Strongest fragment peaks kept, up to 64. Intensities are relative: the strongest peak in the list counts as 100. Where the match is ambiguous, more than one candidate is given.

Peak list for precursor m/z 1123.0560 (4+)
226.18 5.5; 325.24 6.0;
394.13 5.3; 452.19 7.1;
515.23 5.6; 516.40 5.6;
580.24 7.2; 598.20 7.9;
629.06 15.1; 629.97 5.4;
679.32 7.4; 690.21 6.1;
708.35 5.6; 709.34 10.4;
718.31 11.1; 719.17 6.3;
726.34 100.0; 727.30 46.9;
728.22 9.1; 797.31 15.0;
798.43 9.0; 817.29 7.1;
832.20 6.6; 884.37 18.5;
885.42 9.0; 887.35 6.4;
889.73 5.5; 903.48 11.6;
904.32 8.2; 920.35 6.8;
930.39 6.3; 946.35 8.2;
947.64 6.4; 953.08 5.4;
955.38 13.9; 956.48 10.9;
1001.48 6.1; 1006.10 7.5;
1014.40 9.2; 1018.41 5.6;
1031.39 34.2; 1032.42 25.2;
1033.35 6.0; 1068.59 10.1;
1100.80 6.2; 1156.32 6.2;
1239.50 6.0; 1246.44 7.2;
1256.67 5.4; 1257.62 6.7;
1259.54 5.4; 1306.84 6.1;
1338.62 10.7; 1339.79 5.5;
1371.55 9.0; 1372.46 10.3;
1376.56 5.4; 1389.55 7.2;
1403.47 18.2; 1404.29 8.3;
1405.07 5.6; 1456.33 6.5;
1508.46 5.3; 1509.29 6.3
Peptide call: no confident match

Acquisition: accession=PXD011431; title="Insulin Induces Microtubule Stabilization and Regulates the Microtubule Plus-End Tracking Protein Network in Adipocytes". Organisms in this study: Rattus norvegicus and Mus musculus. The fragment scans are low resolution (about ±0.5 m/z).